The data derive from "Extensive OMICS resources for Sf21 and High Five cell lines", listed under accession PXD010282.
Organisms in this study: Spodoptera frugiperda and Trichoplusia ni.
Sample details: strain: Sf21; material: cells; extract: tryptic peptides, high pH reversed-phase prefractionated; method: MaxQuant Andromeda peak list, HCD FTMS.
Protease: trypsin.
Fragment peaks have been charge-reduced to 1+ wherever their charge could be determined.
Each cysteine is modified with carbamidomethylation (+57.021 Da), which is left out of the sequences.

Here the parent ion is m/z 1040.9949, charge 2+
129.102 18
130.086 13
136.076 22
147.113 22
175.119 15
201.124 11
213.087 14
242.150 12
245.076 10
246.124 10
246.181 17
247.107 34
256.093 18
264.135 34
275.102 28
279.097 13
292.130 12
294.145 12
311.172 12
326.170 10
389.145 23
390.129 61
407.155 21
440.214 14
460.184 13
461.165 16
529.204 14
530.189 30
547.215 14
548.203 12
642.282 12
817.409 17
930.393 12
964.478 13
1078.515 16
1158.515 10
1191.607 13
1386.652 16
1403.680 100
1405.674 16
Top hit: QYDASLPDLNFNNDEVVK - 99%
Elemental formula: C91H137N23O33 | Error: +0.2 ppm | Bond coverage: 9 of 17 | Measured neutral mass: 2079.975 Da | Cleavage: one end was not made by the enzyme | Order not fixed by the main ion series: Q1-Y2, A4-L6, P7-D8, N12-V16
Assigned peaks:
1403.680	y12
390.129	b3-NH3
264.135	a2
275.102	b2-NH3
389.145	b3-H2O
147.113	y1
136.076	Y immonium
407.155	b3
129.102	y1-H2O
817.409	y7
246.181	y2
461.165	b4-NH3
1078.515	y9
1386.652	y12-NH3
440.214	int(PDLN)
213.087	int(PD)
547.215	b5-H2O
964.478	y8
279.097	int(YD)
130.086	y1-NH3
460.184	b4-H2O
1191.607	y10
292.130	b2
548.203	b5-NH3
201.124	int(SL)
245.076	int(DE)
326.170	int(LPD)